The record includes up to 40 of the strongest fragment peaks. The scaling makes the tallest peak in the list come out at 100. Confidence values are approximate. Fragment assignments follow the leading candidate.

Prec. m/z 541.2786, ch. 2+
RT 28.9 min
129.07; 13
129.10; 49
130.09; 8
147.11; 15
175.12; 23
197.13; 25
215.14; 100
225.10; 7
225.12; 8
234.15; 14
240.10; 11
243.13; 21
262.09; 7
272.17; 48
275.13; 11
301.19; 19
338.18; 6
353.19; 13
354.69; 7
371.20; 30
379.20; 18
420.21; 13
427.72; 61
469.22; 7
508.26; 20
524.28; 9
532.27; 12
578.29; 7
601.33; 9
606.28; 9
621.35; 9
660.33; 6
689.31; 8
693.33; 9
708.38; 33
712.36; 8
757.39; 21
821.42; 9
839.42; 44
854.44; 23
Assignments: 147.11 y1, 234.15 y2, 371.20 y3, 508.26 y4, 621.35 y5, 708.38 y6, 354.69 y6++, 839.42 y7, 420.21 y7++, 243.13 b2, 129.10 y1-H2O, 130.09 y1-NH3, 353.19 y3-H2O, 821.42 y7-H2O, 225.12 b2-H2O, 215.14 a2, 532.27 precursor-H2O++, 225.10 internal-HS, 275.13 internal-HH, 338.18 internal-SLH, 469.22 internal-MSLH
Peptide matches:
- EIMSLHHSK, probability 0.99
Share of listed intensity explained: 57% | Observed mass: 1080.543 Da | Order not shown by the fragments: E1-I2

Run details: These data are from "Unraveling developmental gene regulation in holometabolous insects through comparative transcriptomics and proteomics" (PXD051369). Species: Bombyx mori. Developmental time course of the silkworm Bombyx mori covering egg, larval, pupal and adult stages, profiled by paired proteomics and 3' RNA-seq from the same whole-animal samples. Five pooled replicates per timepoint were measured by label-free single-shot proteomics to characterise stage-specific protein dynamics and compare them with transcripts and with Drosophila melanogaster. The sample: material: whole animal; time: pupa, day 3 post-pupation; stage: pupa. Enzyme used for proteolysis: trypsin. The spectra come from Orbitrap Exploris 480, and fragmentation was by HCD.